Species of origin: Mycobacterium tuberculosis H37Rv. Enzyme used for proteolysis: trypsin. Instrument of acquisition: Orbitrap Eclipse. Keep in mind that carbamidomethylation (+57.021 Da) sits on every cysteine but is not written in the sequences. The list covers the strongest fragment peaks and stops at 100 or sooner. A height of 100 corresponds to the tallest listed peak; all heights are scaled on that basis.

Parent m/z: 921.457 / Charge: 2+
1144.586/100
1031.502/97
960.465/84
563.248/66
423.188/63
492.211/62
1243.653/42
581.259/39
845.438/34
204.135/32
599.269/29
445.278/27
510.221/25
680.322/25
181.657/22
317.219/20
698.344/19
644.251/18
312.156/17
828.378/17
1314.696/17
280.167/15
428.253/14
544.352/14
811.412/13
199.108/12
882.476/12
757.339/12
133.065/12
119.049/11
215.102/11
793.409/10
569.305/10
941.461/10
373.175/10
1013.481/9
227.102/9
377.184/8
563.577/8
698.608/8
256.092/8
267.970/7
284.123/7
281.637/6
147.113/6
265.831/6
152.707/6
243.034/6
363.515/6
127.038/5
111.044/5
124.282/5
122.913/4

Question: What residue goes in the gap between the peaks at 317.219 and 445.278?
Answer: The separation is 128.059, consistent with glutamine (Q) at residue mass 128.059.

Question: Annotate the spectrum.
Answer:
y1 +K	147.11
y2 +G	204.14
y3 +I	317.22
y4 +Q	445.28
y5 +V	544.35
y8 +GDE	845.44
y9 +N(+0.98)	960.47
y10 +A	1031.50
y11 +L	1144.59
y12 +V	1243.65
y13 +A	1314.70
b2 +EP	227.10
b6	599.27
b7 +V	698.34
y4-17	428.25
b4-18	423.19
b5-18	510.22
b6-18	581.26
b7-18	680.32
b8-18	793.41
a2	199.11
internal VD	215.10
internal PVD	312.16
internal VDSA	373.18

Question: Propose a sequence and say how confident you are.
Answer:
1) EPVDSAVLAN(+0.98)GDEVQIGK | 99%

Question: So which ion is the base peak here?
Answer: The ion at m/z 1144.586 is y11, corresponding to the last 11 residues (LANGDEVQIGK), charge 1+.

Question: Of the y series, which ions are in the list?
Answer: y1, y2, y3, y4, y5, y8, y9, y10, y11, y12 and y13.

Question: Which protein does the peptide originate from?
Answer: Glycogen accumulation regulator GarA (garA, P9WJA9), residues 124 to 141.

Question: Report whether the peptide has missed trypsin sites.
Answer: No missed sites.